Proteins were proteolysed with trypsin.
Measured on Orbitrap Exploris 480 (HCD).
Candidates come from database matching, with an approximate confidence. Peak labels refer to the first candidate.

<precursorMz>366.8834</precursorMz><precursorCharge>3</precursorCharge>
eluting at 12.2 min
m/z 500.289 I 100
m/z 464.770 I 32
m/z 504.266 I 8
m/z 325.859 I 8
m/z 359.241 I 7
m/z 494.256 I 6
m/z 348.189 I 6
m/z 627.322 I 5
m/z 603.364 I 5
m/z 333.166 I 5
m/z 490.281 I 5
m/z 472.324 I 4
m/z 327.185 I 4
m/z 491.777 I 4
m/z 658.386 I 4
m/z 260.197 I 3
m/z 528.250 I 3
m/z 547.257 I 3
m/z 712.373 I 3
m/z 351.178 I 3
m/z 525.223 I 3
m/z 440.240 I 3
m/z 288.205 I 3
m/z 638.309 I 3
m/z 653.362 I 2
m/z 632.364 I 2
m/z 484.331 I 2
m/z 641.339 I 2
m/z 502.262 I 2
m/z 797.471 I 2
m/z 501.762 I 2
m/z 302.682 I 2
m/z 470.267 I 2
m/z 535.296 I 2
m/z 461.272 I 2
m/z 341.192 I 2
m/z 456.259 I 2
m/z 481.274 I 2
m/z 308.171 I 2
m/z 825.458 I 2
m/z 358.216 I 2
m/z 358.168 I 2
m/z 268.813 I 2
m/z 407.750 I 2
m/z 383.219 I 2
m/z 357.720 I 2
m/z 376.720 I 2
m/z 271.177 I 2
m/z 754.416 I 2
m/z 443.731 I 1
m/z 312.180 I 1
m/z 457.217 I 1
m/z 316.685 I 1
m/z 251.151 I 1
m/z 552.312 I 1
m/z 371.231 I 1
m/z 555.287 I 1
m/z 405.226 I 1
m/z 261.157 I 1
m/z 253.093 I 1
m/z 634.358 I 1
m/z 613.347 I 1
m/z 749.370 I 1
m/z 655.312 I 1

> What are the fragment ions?
271.177: y2-NH3 | 288.205: y2 | 359.241: y3 | 407.750: y7++ | 456.259: y8-NH3++ | 457.217: internal-NRGE | 464.770: y8++ | 472.324: y4 | 491.777: y9-NH3++ | 500.289: y9++ | 627.322: b6 | 658.386: y6 | 797.471: y7-NH3

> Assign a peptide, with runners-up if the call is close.
VANRGEIAIR - 99%

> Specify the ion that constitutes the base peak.
Identity of m/z 500.289: y9++ - the last 9 residues (ANRGEIAIR), charge 2+.

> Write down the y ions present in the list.
y2, y3, y4, y6, y7, y8 and y9.